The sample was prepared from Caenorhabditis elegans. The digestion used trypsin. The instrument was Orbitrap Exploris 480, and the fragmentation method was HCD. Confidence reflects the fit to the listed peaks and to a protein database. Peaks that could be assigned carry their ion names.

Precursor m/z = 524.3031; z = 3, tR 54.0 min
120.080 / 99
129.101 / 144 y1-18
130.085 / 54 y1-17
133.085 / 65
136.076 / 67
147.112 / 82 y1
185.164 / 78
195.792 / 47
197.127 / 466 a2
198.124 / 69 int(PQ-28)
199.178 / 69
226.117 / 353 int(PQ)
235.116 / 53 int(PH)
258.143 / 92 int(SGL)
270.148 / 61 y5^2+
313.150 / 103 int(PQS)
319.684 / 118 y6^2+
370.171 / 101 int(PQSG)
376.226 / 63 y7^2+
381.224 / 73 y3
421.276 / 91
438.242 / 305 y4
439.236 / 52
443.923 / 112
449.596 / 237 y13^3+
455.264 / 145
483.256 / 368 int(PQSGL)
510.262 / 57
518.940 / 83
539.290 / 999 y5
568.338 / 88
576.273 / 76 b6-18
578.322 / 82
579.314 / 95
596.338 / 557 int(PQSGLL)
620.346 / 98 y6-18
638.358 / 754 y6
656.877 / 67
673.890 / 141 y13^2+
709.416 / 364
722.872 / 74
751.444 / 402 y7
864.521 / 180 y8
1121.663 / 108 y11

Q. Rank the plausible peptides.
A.
1. (pyro)-QLPQSGLLLVTGPHK [almost certain, 99%]